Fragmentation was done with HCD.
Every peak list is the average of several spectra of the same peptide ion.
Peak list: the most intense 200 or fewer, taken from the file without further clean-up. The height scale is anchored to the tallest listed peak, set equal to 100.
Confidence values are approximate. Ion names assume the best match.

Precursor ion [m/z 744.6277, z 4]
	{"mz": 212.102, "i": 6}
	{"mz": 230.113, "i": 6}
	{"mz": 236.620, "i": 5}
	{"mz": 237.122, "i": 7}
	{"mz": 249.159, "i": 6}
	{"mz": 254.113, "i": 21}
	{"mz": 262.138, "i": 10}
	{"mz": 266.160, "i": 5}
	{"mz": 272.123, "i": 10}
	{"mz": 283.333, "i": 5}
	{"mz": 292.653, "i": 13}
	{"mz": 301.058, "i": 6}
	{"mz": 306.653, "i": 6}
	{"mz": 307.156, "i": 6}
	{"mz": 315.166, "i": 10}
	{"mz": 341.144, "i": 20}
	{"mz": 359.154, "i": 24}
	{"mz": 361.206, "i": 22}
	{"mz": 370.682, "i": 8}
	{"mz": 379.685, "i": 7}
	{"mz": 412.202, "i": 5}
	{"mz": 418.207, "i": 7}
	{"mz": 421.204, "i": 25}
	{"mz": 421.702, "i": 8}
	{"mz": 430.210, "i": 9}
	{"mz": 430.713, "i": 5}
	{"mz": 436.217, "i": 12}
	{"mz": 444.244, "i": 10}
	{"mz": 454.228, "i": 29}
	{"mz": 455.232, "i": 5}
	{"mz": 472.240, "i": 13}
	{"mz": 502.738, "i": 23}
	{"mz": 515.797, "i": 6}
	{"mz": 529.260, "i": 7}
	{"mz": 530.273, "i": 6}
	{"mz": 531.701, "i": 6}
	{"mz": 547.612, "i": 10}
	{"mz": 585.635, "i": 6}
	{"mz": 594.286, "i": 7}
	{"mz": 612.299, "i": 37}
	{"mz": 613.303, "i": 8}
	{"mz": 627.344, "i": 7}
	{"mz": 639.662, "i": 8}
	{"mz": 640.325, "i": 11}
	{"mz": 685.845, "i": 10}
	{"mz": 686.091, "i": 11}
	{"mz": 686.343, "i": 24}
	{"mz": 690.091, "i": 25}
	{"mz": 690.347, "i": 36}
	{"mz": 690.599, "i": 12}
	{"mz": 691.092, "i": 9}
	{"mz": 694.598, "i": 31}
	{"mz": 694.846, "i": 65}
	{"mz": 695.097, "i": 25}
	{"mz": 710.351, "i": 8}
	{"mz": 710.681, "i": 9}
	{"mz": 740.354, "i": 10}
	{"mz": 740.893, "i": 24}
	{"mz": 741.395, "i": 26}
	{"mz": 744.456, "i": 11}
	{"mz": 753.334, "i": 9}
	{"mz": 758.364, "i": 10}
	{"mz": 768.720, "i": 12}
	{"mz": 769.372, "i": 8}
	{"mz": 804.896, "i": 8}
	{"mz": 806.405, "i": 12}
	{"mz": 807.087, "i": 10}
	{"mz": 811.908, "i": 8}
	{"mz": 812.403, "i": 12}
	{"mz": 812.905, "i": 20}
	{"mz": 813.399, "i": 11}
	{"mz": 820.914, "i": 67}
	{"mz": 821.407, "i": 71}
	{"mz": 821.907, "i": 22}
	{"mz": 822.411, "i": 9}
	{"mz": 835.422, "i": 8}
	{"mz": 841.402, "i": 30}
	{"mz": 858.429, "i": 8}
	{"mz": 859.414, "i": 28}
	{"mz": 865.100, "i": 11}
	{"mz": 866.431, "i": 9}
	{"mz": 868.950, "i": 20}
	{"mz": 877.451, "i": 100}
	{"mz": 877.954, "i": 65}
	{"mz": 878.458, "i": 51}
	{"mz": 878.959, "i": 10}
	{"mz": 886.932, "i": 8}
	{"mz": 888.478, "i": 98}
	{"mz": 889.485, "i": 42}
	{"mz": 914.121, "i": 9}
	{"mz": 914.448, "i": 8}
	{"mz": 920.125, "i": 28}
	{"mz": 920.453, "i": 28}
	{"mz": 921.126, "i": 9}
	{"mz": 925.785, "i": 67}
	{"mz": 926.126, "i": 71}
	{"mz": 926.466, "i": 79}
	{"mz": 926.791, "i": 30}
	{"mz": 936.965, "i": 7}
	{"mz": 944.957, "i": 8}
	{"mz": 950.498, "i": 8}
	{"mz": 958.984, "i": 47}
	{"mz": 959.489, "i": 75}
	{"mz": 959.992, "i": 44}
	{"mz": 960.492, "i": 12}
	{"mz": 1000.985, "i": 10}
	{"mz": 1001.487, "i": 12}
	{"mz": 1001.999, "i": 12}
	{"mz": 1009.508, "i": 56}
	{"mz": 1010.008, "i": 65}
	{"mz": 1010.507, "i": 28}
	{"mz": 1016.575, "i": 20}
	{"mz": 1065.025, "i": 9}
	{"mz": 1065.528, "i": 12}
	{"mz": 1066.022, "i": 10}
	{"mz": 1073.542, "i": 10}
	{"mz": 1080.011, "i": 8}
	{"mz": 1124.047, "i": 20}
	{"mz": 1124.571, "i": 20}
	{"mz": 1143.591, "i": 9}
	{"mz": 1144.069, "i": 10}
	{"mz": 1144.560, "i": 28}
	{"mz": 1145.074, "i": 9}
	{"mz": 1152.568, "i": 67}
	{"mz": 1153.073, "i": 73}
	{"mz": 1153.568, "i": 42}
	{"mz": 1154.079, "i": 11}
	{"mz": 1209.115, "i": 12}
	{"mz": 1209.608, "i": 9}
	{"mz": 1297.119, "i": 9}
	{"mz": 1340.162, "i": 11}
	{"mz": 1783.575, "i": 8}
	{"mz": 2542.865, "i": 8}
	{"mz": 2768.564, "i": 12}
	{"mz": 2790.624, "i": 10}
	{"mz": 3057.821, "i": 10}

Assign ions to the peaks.
| m/z | ion |
|---|---|
| 212.102 | int TQ-H2O |
| 230.113 | int TQ |
| 254.113 | int PSS-H2O |
| 262.138 | y2 |
| 266.160 | int HK |
| 272.123 | int PSS |
| 359.154 | int PSSS |
| 361.206 | y3 |
| 444.244 | a5 |
| 454.228 | b5-H2O |
| 455.232 | b5-H2O isotope |
| 472.240 | b5 |
| 529.260 | int PSSSLG |
| 547.612 | y14^3+ |
| 627.344 | int PSNTKV |
| 639.662 | y16^3+ |
| 694.598 | y25^4+ |
| 694.846 | y25^4+ isotope |
| 695.097 | y25^4+ 2nd isotope |
| 740.354 | prec-NH3^4+ |
| 740.893 | y13^2+ |
| 741.395 | y13^2+ isotope |
| 768.720 | y20^3+ |
| 806.405 | y21^3+ |
| 811.908 | y14-H2O^2+ |
| 812.403 | b9-H2O |
| 813.399 | b9-H2O isotope |
| 820.914 | y14^2+ |
| 821.407 | y14^2+ isotope |
| 821.907 | y14^2+ 2nd isotope |
| 822.411 | y14^2+ 3rd isotope |
| 835.422 | y22^3+ |
| 868.950 | y15-NH3^2+ |
| 877.451 | y15^2+ |
| 877.954 | y15^2+ isotope |
| 878.458 | y15^2+ 2nd isotope |
| 878.959 | y15^2+ 3rd isotope |
| 888.478 | y8 |
| 889.485 | y8 isotope |
| 925.785 | y25^3+ |
| 926.126 | y25^3+ isotope |
| 926.466 | y25^3+ 2nd isotope |
| 926.791 | y25^3+ 3rd isotope |
| 958.984 | y16^2+ |
| 959.489 | y16^2+ isotope |
| 959.992 | y16^2+ 2nd isotope |
| 960.492 | y16^2+ 3rd isotope |
| 1000.985 | y17-NH3^2+ |
| 1001.487 | y17-NH3^2+ isotope |
| 1001.999 | y17-NH3^2+ 2nd isotope |
| 1009.508 | y17^2+ |
| 1010.008 | y17^2+ isotope |
| 1010.507 | y17^2+ 2nd isotope |
| 1016.575 | y9 |
| 1065.025 | y18-NH3^2+ |
| 1065.528 | y18-NH3^2+ isotope |
| 1066.022 | y18-NH3^2+ 2nd isotope |
| 1073.542 | y18^2+ |
| 1124.047 | y19^2+ |
| 1144.069 | y20-NH3^2+ |
| 1144.560 | y20-NH3^2+ isotope |
| 1145.074 | y20-NH3^2+ 2nd isotope |
| 1152.568 | y20^2+ |
| 1153.073 | y20^2+ isotope |
| 1153.568 | y20^2+ 2nd isotope |
| 1154.079 | y20^2+ 3rd isotope |
| 1209.115 | y21^2+ |
| 1209.608 | y21^2+ isotope |

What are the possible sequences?
1) TVPSSSLGTQTYIC(cam)NVNHKPSNTKVDK: secure, 99%